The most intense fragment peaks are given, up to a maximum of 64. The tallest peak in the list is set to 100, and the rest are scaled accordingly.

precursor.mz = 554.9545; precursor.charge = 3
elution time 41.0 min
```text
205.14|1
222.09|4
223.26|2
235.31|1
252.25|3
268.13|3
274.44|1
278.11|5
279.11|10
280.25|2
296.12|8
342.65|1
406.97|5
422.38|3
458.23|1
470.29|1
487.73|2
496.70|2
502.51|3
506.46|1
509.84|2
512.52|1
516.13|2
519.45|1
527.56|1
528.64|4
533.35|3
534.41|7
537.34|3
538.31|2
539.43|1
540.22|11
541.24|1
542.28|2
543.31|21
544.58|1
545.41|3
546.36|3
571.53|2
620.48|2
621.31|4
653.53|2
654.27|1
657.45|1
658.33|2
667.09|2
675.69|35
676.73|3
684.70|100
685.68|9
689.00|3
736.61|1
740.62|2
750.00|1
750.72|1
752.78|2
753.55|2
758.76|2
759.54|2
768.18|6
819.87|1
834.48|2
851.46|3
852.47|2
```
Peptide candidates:
* [Carbamidomethyl]-THPETLDKFDKFK (moderate, 65%)
* TH[Carbamidomethyl]PETLDKFDKFK (very weak, 20%)
Localization is not certain.
Protein: Myoglobin (Mb, P04247) | Position in protein: 36-48 | Observed mass: 1661.842 Da
Marked peaks, taking the likeliest candidate: 268.13 [a2]; 278.11 [b2-H2O]; 279.11 [b2-NH3]; 296.12 [b2]; 406.97 [y6++]; 422.38 [y3]; 537.34 [y4]; 571.53 [y9++]; 621.31 [b10++]; 675.69 [y11-H2O++]; 684.70 [y11++]; 851.46 [b7]; 852.47 [b7 iso1]

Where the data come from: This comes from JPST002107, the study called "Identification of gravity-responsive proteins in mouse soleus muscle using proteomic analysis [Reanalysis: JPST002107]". Sample: Mus musculus. The proteins underwent trypsin digestion. Note that the instrument was LTQ Orbitrap Elite. Fragment m/z values are accurate only to about 0.5.